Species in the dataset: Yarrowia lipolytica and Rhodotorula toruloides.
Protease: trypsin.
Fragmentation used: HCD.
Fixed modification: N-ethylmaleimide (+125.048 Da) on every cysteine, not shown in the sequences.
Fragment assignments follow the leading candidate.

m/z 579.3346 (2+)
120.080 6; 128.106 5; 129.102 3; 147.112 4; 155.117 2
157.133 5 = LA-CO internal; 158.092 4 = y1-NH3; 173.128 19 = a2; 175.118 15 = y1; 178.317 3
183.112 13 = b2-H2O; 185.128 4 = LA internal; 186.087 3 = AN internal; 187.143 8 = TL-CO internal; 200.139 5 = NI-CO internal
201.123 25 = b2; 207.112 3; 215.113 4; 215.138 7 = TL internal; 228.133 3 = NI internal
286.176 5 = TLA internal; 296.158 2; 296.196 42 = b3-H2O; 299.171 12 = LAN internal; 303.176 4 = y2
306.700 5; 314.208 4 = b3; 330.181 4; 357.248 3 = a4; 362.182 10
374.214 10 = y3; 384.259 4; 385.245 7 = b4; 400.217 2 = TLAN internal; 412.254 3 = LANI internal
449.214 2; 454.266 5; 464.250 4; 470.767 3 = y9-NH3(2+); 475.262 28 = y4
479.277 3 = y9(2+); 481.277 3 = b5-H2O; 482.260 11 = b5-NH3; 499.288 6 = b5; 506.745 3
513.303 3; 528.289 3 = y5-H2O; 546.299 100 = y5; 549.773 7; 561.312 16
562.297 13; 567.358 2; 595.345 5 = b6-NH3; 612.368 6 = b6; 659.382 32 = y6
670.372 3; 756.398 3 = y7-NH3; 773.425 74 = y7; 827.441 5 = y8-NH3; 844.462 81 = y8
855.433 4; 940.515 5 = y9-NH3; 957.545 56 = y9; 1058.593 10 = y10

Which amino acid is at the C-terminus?
That is arginine (R).

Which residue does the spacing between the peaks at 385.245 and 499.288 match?
Observed 114.043, residue mass 114.043, matched to asparagine (N).

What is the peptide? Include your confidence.
#1 VTLANIATAQR [0.99]

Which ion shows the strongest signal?
You are looking at y5 at m/z 546.299, which corresponds to the last 5 residues (ATAQR), charge 1+.